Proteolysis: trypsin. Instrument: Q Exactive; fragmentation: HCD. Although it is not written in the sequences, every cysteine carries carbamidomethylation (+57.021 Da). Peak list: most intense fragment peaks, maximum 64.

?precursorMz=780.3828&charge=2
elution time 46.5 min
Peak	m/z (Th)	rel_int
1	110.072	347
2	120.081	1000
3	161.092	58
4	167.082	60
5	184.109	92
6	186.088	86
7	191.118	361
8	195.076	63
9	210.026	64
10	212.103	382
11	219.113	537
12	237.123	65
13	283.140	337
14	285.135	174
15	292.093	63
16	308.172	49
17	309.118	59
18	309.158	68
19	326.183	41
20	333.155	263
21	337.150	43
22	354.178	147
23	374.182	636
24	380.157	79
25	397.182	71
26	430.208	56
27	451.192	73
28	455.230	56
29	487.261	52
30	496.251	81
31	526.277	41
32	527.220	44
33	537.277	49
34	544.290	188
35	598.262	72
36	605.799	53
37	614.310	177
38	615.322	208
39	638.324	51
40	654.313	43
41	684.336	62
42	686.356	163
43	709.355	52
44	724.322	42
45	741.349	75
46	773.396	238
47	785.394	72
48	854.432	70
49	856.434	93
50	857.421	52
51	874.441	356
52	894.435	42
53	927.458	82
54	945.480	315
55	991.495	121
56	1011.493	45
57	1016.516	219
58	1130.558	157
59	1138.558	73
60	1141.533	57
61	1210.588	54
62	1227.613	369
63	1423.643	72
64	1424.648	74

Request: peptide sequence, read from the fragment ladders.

A precursor at m/z 780.3828 with charge 2+ means a neutral mass of 1558.751 Da.

y ladder from the C-terminus, baseline water + proton = 19.018:
y2 237.123: +218.105 = possibly A + F
y3 374.182: +137.059 = H
y4 487.261: +113.079 = L/I
y5 544.290: +57.029 = G
y6 615.322: +71.032 = A
y7 686.356: +71.034 = A
y8 773.396: +87.040 = S
y9 874.441: +101.045 = T
y10 945.480: +71.039 = A
y11 1016.516: +71.036 = A
y12 1130.558: +114.042 = N
y13 1227.613: +97.055 = P
From the last y ion up to MH+: 332.15 = a gap of unknown composition

b ladder, read from the N-terminal end, beginning with a proton (1.007):
b2 219.113: +218.106 = possibly A + F
b3 333.155: +114.042 = N
b4 430.208: +97.053 = P

From these steps alone: [218.106 Da]NPNAATSAAGLH[218.105 Da]. L is written for L/I.

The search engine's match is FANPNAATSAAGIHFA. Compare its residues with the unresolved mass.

218.106 = FA (calculated 218.106)
218.105 = FA (calculated 218.106)
Calculated mass 1558.753 Da; observed 1558.751 Da.

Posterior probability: 99%
Ion assignments: 110.072: immonium H; 120.081: immonium F; 184.109: internal-NP-CO; 186.088: internal-AN; 191.118: a2; 212.103: internal-NP; 219.113: b2; 237.123: y2; 283.140: internal-ANP; 285.135: internal-HF; 308.172: internal-GIH; 333.155: b3; 354.178: internal-PNAA; 374.182: y3; 397.182: internal-ANPN; 430.208: b4; 487.261: y4; 527.220: b5-NH3; 544.290: y5; 598.262: b6-NH3; 605.799: y13-NH3(2+); 614.310: y13(2+); 615.322: y6; 686.356: y7; 773.396: y8; 856.434: y9-H2O; 874.441: y9; 945.480: y10; 1016.516: y11; 1130.558: y12; 1210.588: y13-NH3; 1227.613: y13